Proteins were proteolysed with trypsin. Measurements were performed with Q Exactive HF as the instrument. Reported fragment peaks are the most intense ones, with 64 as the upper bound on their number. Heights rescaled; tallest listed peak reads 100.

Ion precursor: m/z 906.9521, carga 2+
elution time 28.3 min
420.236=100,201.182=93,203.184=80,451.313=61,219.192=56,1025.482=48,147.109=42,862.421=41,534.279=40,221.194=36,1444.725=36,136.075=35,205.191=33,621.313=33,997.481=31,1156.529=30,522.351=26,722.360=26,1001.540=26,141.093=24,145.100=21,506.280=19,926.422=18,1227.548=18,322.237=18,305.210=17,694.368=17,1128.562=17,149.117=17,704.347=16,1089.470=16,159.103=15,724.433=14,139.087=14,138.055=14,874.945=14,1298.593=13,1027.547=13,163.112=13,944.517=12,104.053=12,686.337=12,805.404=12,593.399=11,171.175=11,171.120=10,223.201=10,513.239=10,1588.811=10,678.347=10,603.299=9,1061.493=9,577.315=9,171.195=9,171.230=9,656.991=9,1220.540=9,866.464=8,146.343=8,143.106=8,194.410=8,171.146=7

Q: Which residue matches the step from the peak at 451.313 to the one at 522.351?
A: The gap amounts to 71.038; the matching residue is alanine (A) at residue mass 71.037.

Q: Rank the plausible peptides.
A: [+304.2054]-DNSTM[+15.9949]GYMAAK[+304.2054] [0.99]

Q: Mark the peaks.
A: 104.053 [immonium M], 136.075 [immonium Y], 305.210 [cleaved tag], 420.236 [b_1], 451.313 [y_1], 506.280 [a_2], 522.351 [y_2], 534.279 [b_2], 593.399 [y_3], 603.299 [b_3-H2O], 621.313 [b_3], 694.368 [a_4], 704.347 [b_4-H2O], 722.360 [b_4], 724.433 [y_4], 862.421 [b_6-CH4SO], 926.422 [b_6], 944.517 [y_6], 1025.482 [b_7-CH4SO], 1027.547 [y_7-CH4SO], 1089.470 [b_7], 1156.529 [b_8-CH4SO], 1220.540 [b_8], 1298.593 [b_10-CH4SO]

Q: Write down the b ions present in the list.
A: b1, b2, b3, b4, b6, b7 and b8.

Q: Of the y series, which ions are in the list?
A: y1, y2, y3, y4 and y6.

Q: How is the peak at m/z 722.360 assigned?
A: Ion: b_4. m/z: 722.360. Corresponds to the first 4 residues (DNST), charge 1+.